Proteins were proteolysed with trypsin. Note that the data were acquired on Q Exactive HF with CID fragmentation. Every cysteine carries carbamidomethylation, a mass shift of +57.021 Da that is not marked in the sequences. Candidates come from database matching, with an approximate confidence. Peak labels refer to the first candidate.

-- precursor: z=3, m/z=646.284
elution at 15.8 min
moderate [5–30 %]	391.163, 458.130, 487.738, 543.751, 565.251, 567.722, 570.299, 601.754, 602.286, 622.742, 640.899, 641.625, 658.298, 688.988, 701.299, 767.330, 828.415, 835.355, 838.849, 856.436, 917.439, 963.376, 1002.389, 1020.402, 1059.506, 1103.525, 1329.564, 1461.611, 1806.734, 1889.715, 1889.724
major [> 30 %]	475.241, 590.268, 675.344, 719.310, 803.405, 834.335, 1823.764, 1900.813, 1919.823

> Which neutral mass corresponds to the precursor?
1935.830 Da, from (m/z − 1.00728) × 3.

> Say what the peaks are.
| m/z | ion |
|---|---|
| 475.241 | y4 |
| 590.268 | y5 +D |
| 719.310 | y6 +E |
| 834.335 | y7 +D |
| 963.376 | y8 +E |
| 1020.402 | y9 +G |
| 567.722 | y10++ +N |
| 838.849 | y14++ |
| 1823.764 | y15 +F |
| 675.344 | b5 |
| 803.405 | b6 +Q |
| 917.439 | b7 +N |
| 487.738 | b8++ +G |
| 1103.525 | b9 +E |
| 701.299 | y6-H2O |
| 1002.389 | y9-H2O |
| 622.742 | y11-H2O++ |
| 1806.734 | y15-NH3 |
| 543.751 | b9-NH3++ |
| 1329.564 | b11-H2O |

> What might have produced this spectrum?
IFREEQNGEDEDGGWR (confident, 99%)

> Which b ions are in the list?
b5, b6, b7, b8 and b9.